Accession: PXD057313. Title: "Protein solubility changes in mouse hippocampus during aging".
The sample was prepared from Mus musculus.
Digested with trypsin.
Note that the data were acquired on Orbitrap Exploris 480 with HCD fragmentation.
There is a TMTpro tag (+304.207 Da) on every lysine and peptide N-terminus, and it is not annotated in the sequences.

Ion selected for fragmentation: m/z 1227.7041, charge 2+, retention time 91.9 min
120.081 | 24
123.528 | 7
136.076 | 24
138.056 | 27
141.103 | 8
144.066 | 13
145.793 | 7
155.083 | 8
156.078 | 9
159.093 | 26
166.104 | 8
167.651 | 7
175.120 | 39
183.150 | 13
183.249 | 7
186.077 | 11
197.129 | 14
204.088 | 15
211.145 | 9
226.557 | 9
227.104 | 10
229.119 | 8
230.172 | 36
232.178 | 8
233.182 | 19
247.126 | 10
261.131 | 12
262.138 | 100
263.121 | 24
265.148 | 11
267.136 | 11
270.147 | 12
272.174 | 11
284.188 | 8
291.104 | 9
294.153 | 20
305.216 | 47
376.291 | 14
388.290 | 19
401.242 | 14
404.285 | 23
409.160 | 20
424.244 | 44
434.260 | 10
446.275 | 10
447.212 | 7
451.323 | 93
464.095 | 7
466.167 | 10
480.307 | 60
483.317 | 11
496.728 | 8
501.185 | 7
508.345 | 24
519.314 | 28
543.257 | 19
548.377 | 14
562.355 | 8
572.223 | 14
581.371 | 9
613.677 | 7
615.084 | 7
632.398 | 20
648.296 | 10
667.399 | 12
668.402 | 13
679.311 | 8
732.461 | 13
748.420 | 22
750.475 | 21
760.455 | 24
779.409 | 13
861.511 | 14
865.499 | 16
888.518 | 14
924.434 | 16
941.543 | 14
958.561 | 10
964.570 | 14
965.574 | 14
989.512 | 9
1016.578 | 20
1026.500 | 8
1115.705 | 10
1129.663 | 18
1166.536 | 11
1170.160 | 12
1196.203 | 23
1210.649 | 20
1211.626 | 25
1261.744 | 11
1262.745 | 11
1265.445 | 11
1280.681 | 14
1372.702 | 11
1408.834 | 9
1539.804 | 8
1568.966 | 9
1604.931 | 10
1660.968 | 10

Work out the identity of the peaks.
451.323 y1
508.345 y2
750.475 y4
865.499 y5
964.570 y6
404.285 b1
519.314 b2
632.398 b3
760.455 b4
888.518 b5
1016.578 b6
1129.663 b7
732.461 y4-H2O
1261.744 y9-CH4SO
376.291 a1
305.216 intact tag
965.574 y6 iso1
1262.745 y9-CH4SO iso1

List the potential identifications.
VDLQQQIM[+15.9949]TIVDELGK
P(correct): 99%